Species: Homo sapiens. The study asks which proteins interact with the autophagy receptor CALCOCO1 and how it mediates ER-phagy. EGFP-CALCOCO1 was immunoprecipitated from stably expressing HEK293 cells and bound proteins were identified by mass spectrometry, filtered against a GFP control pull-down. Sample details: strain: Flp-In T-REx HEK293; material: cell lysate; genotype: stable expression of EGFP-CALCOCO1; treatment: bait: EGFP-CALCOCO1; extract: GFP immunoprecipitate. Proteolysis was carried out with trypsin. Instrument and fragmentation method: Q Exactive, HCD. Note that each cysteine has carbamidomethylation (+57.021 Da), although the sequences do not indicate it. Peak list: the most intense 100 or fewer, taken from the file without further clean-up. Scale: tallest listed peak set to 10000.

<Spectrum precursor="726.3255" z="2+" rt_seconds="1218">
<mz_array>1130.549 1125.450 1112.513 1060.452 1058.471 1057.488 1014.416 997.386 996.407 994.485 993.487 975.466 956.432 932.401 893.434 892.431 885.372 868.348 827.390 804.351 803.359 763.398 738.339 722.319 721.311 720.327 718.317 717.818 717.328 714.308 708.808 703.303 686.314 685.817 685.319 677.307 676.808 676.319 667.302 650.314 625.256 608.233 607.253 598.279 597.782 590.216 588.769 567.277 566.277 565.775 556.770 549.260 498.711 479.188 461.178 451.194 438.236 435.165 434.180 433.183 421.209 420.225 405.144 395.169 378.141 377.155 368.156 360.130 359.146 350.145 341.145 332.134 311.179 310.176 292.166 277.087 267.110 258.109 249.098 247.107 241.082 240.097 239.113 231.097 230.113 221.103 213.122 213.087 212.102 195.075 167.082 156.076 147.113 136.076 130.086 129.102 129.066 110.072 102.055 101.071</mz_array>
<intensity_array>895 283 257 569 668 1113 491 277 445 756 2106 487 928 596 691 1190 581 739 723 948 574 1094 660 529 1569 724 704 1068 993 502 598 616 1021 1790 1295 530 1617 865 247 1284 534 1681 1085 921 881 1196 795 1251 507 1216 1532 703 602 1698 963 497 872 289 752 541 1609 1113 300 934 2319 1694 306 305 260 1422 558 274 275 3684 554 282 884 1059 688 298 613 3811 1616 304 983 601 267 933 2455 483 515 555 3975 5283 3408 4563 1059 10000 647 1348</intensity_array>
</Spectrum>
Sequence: QEHTELM(ox)EQYK
Conf.: 99%
Modifications: oxidation on M7 | Molecular formula: C61H94N16O23S | Explained intensity: 77% | Cleavages seen: 9 of 10 | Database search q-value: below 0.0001 | Protein: Calcium-binding and coiled-coil domain-containing protein 1 (CALCOCO1, Q9P1Z2) | Location: 193-203 | Observed mass: 1450.636 Da | Order not shown by the fragments: Q1-E2
Matched peaks: y1 147.113 | y2 310.176 | y3 438.236 | y4 567.277 | y5 714.308 | y6 827.390 | y7 956.432 | y8 1057.488 | y9++ 597.782 | b2 258.109 | b3 395.169 | b5 625.256 | b6 738.339 | b7 885.372 | b8 1014.416 | y1-H2O 129.102 | y1-NH3 130.086 | y2-H2O 292.166 | y3-H2O 420.225 | y3-NH3 421.209 | y4-H2O 549.260 | y5-CH4SO 650.314 | y6-CH4SO 763.398 | y8-CH4SO 993.487 | y9-CH4SO 1130.549 | y9-CH4SO++ 565.775 | y9-H2O++ 588.769 | b2-H2O 240.097 | b2-NH3 241.082 | b3-H2O 377.155 | b3-NH3 378.141 | b4-NH3 479.188 | b5-H2O 607.253 | b5-NH3 608.233 | b6-H2O 720.327 | b6-NH3 721.311 | b7-NH3 868.348 | b7-H2O++ 434.180 | b8-H2O 996.407 | b8-NH3 997.386 | b8-H2O++ 498.711 | b9-NH3 1125.450 | a1 101.071 | a2 230.113 | precursor-H2O++ 717.328 | precursor-NH3++ 717.818 | internal-TE-H2O 213.087 | internal-HT-H2O 221.103 | internal-TE 231.097 | internal-HT 239.113 | internal-EH-H2O 249.098 | internal-EH 267.110 | internal-M(ox)E 277.087 | internal-EHT-H2O 350.145 | internal-EHT 368.156 | internal-M(ox)EQ 405.144 | imm. E 102.055 | imm. H 110.072 | imm. Y 136.076 | y2 iso1 311.179 | y9-CH4SO++ iso1 566.277 | y9++ iso1 598.279 | precursor-NH3++ iso1 718.317 | b6-NH3 iso1 722.319 | y8-CH4SO iso1 994.485